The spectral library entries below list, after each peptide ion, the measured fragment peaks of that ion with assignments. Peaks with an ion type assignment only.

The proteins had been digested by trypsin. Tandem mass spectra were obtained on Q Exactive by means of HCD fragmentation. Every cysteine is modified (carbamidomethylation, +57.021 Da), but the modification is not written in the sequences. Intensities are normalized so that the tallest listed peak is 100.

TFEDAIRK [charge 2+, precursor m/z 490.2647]
120.081 40 immonium F
129.102 31 y1-H2O
130.086 17 y1-NH3
147.113 20 y1
221.129 100 a2
249.124 20 b2
286.189 3 y2-NH3
303.214 4 y2
357.201 4 y6-H2O^2+
416.298 5 y3
439.743 4 y7^2+
487.336 22 y4
602.361 21 y5
713.399 7 y6-H2O
731.405 46 y6
878.474 4 y7
Reliability: 99%

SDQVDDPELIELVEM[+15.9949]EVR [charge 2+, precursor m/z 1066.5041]
158.092 4 y1-NH3
175.071 17 a2
175.119 23 y1
185.092 6 int(DP-CO)
199.108 8 int(PE-CO)
200.139 13 int(QV-CO)
203.066 39 b2
213.087 23 int(DP)
227.103 23 int(PE)
228.134 10 int(QV)
244.093 17 int(DQ)
274.187 23 y2
303.130 8 a3
313.114 15 b3-H2O
314.099 7 b3-NH3
331.125 100 b3
340.186 28 int(PEL)
342.131 9 int(DPE)
343.162 12 int(DQV)
402.198 13 a4
403.230 7 y3
412.183 5 b4-H2O
413.170 5 b4-NH3
430.193 24 b4
453.270 7 int(PELI)
455.216 5 int(DPEL)
457.159 6 int(DDPE)
458.188 11 int(DQVD)
486.268 12 y4-CH4SO
527.211 4 b5-H2O
545.221 11 b5
550.268 9 y4
582.314 7 int(PELIE)
615.311 24 y5-CH4SO
642.241 6 b6-H2O
660.250 8 b6
679.308 33 y5
695.402 5 int(PELIEL)
778.376 22 y6
827.461 22 y7-CH4SO
868.329 4 b8-H2O
891.462 25 y7
956.507 42 y8-CH4SO
999.426 9 b9
1002.484 5 y8-H2O
1020.502 51 y8
1069.589 35 y9-CH4SO
1133.588 33 y9
1182.676 21 y10-CH4SO
1246.675 19 y10
1311.719 6 y11-CH4SO
1375.710 6 y11
1408.770 74 y12-CH4SO
1472.767 53 y12
1587.790 7 y13
1638.833 19 y14-CH4SO
1702.823 16 y14
1737.881 5 y15-CH4SO
Reliability: 99%

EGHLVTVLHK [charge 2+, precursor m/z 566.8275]
129.103 33 y1-H2O
130.087 17 y1-NH3
147.113 26 y1
159.076 6 a2
167.093 3 int(GH-CO)
173.129 4 int(VT-CO)
195.088 11 int(GH)
201.124 5 int(VT)
223.156 20 int(HL-CO)
251.151 38 int(HL)
266.162 41 y2-H2O
284.172 55 y2
296.135 5 a3
306.120 62 b3-H2O
308.172 5 int(GHL)
314.207 3 int(LVT)
324.130 100 b3
350.219 7 int(HLV)
379.247 4 y3-H2O
397.257 22 y3
409.220 14 a4
413.275 8 int(LVTV)
419.204 22 b4-H2O
437.214 27 b4
451.268 10 int(HLVT)
464.790 4 y8-H2O^2+
473.799 14 y8^2+
493.775 4 b9^2+
496.325 6 y4
508.288 6 a5
518.273 10 b5-H2O
536.285 19 b5
579.363 5 y5-H2O
597.373 21 y5
619.319 14 b6-H2O
637.330 8 b6
696.441 37 y6
718.387 19 b7-H2O
736.401 12 b7
831.470 8 b8-H2O
849.485 13 b8
Reliability: 99%

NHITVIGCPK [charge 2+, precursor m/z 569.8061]
129.103 20 y1-H2O
130.086 7 y1-NH3
133.043 1 immonium C(cam)
147.113 15 y1
185.165 11 int(VI-CO)
201.123 2 int(TV)
213.160 24 int(VI)
223.157 2 int(HI-CO)
224.115 1 a2
226.155 15 y2-H2O
235.083 21 b2-NH3
244.166 100 y2
251.150 2 int(HI)
252.109 29 b2
314.207 2 int(ITV)
331.143 1 int(IGC)
347.183 1 b3-H2O
348.168 2 b3-NH3
365.194 6 b3
404.197 2 y3
461.220 5 y4
574.302 5 y5
673.372 2 y6
774.419 11 y7
887.504 5 y8
Reliability: 99%

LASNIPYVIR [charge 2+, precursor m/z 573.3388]
136.076 20 immonium Y
157.134 29 a2
158.093 11 y1-NH3
175.119 39 y1
185.129 18 b2
244.165 5 a3
254.151 6 b3-H2O
271.177 5 y2-NH3
273.119 6 int(ASN)
288.203 32 y2
315.169 6 int(SNI)
358.212 5 a4
360.192 11 int(PYV)
368.194 7 b4-H2O
386.203 8 b4
550.337 7 y4
630.362 13 y5-NH3
647.388 100 y5
759.405 6 b7
874.516 7 y7
944.523 6 y8-NH3
961.546 33 y8
1032.583 11 y9
Reliability: 99%